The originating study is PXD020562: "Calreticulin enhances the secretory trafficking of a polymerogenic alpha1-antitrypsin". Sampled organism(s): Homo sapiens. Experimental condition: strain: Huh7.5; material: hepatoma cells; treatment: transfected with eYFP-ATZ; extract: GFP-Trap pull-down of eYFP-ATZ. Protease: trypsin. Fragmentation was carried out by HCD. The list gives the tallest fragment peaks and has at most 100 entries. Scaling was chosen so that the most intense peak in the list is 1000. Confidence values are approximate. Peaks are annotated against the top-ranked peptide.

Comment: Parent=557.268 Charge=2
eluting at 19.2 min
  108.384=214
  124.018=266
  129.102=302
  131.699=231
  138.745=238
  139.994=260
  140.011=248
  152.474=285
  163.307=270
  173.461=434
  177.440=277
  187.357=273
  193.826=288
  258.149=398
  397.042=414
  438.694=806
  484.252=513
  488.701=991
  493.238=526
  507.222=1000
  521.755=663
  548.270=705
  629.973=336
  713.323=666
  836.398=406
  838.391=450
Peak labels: y4 (484.252) | y6 (713.323) | y9(2+) (493.238) | y10(2+) (521.755) | b9 (838.391) | y1-H2O (129.102) | y2-H2O (258.149) | parent-H2O(2+) (548.270)
ID: AGSGKNDHAEK
P(correct): 99%
PTMs: none | Formula: C44H72N16O18 | Bond coverage: 5 of 10 | Protein match: Ran-specific GTPase-activating protein (RANBP1, P43487) | Position in protein: 169-179 | Taxon: Homo sapiens | Order not shown by the fragments: S3-K5, N6-D7, H8-A9, E10-K11